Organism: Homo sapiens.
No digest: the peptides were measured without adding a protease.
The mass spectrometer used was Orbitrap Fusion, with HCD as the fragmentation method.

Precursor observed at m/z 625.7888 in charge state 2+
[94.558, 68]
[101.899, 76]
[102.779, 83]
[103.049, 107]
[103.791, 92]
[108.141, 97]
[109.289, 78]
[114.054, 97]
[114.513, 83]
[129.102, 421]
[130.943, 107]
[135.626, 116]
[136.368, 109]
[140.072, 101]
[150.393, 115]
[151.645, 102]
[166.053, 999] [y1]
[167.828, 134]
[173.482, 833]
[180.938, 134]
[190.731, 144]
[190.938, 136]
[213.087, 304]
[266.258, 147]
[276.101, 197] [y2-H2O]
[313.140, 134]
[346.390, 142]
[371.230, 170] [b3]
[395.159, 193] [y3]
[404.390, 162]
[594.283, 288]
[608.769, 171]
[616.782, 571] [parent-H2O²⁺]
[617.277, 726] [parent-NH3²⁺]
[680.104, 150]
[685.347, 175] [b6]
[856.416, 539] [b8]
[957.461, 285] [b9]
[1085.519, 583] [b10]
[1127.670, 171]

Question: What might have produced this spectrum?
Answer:
#1 KLEEANGNTQM(+15.99) (confidence 99%)

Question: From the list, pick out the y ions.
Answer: y1 and y3.